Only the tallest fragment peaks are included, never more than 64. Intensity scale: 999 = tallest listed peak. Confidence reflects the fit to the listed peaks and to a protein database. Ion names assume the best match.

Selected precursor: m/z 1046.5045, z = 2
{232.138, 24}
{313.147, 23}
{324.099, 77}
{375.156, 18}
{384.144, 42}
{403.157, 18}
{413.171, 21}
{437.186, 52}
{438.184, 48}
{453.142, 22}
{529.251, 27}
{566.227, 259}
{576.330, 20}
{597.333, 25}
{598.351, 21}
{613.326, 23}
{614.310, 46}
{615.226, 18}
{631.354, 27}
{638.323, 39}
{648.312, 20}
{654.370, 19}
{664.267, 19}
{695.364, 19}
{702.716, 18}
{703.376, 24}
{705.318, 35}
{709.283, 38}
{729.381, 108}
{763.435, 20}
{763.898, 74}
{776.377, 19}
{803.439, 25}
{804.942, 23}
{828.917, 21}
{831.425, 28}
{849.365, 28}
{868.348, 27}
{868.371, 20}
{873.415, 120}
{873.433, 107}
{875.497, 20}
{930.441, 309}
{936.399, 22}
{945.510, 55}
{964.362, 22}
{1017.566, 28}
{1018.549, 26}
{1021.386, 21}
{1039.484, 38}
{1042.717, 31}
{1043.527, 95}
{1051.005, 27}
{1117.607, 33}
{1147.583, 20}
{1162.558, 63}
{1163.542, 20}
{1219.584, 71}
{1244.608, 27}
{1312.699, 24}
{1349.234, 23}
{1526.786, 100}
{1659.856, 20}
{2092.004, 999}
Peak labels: y7 (776.377); y8 +P (873.433); y9 +G (930.441); y10 +I (1043.527); y14 (1526.786); y14++ (763.898); b2 +YC[Carbamidomethyl] (324.099); b3 +I (437.186); b4 +E (566.227); b6 +PW (849.365); b7 +S (936.399); b9 +LI (1162.558); b10 +G (1219.584); y12-H2O++ (613.326); precursor (2092.004)
Assignment: YC[Carbamidomethyl]IEPWSLIGPAC[Carbamidomethyl]GDVVR
Confidence in the match: confident, 99%
Theoretical neutral mass: 2090.9918 Da; Error: +1.3 ppm; Intensity explained: 61%; Backbone bonds with an ion: 9 of 17; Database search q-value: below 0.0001; From protein: WecG/TagA-family glycosyltransferase HfsJ (hfsJ, A0A0H3C3R6); Organism: Caulobacter vibrioides; Order not shown by the fragments: Y1-C2, P5-W6, A12-R18

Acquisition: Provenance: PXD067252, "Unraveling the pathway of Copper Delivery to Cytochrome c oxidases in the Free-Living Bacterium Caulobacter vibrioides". The sample was sourced from Caulobacter vibrioides NA1000. Sample conditions: strain: NA1000; material: whole cells. Proteins were cut into peptides with trypsin. Acquired on timsTOF Pro.